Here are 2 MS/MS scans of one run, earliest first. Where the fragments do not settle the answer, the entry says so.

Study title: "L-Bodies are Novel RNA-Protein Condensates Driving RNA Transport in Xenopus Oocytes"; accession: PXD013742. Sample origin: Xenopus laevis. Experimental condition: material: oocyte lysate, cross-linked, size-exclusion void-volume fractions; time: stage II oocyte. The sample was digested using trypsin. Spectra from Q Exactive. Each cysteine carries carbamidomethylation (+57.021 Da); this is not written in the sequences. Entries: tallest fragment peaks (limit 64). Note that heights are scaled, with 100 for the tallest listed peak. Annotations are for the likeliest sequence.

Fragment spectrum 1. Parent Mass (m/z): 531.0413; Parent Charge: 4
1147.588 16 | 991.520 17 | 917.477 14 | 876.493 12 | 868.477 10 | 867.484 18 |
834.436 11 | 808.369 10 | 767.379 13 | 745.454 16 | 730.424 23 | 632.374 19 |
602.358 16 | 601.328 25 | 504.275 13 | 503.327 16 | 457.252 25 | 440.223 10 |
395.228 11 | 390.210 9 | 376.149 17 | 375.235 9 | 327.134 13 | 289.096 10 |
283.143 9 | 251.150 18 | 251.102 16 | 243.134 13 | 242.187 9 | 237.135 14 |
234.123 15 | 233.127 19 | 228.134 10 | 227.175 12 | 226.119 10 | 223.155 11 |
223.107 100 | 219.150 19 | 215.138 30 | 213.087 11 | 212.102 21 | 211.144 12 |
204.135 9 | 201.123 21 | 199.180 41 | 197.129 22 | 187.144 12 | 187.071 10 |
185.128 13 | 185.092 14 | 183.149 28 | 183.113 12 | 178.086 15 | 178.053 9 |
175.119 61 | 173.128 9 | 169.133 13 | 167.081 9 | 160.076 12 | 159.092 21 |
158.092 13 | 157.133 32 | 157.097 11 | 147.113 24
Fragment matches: 157.133 a2 | 158.092 y1-NH3 | 175.119 y1 | 185.128 b2 | 390.210 y3 | 602.358 y5 | 730.424 y6 | 767.379 b7 | 867.484 y7
Likeliest peptide: ALVHSMQINFIHQLVQSR
How sure: strong
Competing matches: nothing close
Mods: none; Formula: C94H153N29O25S; Calculated monoisotopic mass: 2120.1313 Da

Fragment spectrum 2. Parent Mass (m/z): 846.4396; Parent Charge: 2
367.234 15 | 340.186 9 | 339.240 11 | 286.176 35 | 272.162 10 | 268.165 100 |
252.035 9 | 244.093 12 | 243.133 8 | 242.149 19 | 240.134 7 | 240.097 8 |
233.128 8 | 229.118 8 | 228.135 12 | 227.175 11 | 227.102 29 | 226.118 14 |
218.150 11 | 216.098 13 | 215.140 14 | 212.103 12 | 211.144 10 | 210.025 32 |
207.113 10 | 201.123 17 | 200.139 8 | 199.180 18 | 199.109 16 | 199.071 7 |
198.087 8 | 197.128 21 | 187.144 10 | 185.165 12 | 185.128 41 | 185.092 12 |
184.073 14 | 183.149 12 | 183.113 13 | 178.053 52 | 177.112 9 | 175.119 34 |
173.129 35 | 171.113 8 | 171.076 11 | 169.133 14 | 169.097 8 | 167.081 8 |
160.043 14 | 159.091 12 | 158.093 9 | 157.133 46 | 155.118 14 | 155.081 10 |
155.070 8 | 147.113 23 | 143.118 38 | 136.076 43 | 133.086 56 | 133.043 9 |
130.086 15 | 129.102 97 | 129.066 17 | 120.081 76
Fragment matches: -
Likeliest peptide: not identified